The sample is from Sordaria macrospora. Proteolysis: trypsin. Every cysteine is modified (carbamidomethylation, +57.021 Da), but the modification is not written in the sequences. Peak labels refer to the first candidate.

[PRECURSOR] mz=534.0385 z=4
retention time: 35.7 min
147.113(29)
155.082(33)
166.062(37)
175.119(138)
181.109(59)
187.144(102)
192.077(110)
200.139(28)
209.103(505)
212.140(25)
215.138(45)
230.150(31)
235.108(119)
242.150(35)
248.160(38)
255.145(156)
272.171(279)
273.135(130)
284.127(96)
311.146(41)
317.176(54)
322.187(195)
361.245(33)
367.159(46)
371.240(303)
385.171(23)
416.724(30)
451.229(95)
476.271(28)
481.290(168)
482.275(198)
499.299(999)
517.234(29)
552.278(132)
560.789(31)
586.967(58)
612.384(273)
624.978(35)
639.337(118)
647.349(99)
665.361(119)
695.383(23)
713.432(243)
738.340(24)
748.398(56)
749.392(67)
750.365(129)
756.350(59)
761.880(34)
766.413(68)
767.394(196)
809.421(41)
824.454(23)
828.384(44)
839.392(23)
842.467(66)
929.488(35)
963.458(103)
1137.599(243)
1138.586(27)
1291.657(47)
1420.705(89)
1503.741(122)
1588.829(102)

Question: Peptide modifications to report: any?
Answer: None to report.

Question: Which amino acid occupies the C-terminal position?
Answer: R = arginine.

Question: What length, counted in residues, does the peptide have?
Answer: 19 amino acid residues.

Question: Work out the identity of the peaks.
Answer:
155.08: internal PG
175.12: y1+
181.11: a2+
187.14: internal TL-CO
209.10: b2+
212.14: internal TK-H2O
215.14: internal TL
230.15: internal TK
242.15: internal LQ
255.15: y2-NH3+
272.17: y2+
322.19: b3+
371.24: y3+
385.17: internal PGET
451.23: b4+
481.29: y4-H2O+
482.28: y4-NH3+
499.30: y4+
552.28: b5+
560.79: b10-NH3++
612.38: y5+
647.35: b6-H2O+
665.36: b6+
713.43: y6+
748.40: b7-H2O+
766.41: b7+
824.45: y7-H2O+
842.47: y7+
1137.60: b10+
1291.66: b12+
1420.71: b13+
1503.74: b14-H2O+

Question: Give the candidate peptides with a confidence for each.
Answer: AHIETLTKDQPGETLQVPR
Assignment confidence: 0.99
Not ruled out: none found

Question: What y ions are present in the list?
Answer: y1, y2, y3, y4, y5, y6 and y7.

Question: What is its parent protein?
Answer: K Homology domain-containing protein (SMACR_06322, A0A8S9A2Y0), residues 1082 to 1100.

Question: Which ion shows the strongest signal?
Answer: The ion at m/z 499.299 is y4+, corresponding to the last 4 residues (QVPR), charge 1+.

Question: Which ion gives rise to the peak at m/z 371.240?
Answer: m/z 371.240: y3+, the last 3 residues (VPR), charge 1+.